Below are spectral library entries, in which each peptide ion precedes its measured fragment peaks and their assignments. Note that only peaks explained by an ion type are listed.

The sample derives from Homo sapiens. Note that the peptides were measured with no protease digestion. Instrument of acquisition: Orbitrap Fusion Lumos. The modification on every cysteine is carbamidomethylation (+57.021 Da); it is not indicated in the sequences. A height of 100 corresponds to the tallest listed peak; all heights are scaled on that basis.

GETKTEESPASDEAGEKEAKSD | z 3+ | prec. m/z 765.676
221.0763|2 "y2"
775.3464|1 "b7"
825.3625|1 "y16++"
862.3750|2 "b8"
863.4031|2 "y8"
934.4455|3 "y9"
1063.4851|1 "y10"
1178.5026|1 "y11"
1265.5398|3 "y12"
1433.6355|4 "y14"
1520.6677|4 "y15"
1778.7542|3 "y17"
1879.7970|14 "y18"
2074.9436|5 "b20"
2090.9343|2 "y20-H2O"
2108.9414|12 "y20"
2161.9717|3 "b21"
2295.0054|100 "precursor"
Probability: 99%